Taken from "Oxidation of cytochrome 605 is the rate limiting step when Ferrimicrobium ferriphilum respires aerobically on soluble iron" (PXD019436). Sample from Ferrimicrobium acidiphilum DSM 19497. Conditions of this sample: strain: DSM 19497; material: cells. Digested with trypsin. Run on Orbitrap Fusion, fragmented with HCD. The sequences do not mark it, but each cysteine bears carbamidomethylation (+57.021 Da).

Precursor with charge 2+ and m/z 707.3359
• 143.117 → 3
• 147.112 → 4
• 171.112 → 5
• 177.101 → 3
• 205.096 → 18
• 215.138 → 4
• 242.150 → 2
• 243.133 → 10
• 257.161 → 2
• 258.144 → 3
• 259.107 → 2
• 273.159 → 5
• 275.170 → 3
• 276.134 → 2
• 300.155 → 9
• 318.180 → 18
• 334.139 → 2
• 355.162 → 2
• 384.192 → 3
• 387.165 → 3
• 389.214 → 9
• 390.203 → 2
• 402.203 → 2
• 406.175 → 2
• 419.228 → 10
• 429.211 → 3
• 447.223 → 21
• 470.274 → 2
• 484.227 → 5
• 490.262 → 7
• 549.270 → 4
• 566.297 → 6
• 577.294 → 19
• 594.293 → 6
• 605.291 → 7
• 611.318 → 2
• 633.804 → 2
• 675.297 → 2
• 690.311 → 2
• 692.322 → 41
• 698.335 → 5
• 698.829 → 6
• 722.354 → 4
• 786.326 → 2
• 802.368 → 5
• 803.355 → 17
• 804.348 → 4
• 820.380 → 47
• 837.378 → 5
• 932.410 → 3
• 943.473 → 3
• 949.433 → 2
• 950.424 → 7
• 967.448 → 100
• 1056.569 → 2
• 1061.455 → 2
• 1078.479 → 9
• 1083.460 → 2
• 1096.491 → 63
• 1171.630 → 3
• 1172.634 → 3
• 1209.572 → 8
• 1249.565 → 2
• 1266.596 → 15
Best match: FGLEFQDSTNQK, very strong
PTMs: none
Precursor error: +0.0 ppm
Share of listed intensity explained: 90%
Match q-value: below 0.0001
Protein match: Threonine--tRNA ligase (thrZ, A0A0D8FXE8)
Location: 494-505
Taxon: Ferrimicrobium acidiphilum
Order not shown by the fragments: none
Annotation:
967.448 → y8+
1096.491 → y9+
820.380 → y7+
692.322 → y6+
447.223 → b4+
577.294 → y5+
318.180 → b3+
205.096 → b2+
803.355 → y7-NH3+
1266.596 → y11+
419.228 → a4+
243.133 → int LE
1078.479 → y9-H2O+
389.214 → y3+
300.155 → int GLE
1209.572 → y10+
490.262 → y4+
950.424 → y8-NH3+
605.291 → y10++
698.829 → parent-NH3++
566.297 → a5+
594.293 → b5+
837.378 → b7+
698.335 → parent-H2O++
171.112 → int GL
484.227 → y8++
802.368 → y7-H2O+
215.138 → int LE-CO
147.112 → y1+
722.354 → b6+
275.170 → y2+
429.211 → b4-H2O+
143.117 → int GL-CO
258.144 → y2-NH3+
177.101 → a2+
675.297 → y6-NH3+
276.134 → int FQ
949.433 → y8-H2O+
390.203 → int LEF
633.804 → y11++
257.161 → y2-H2O+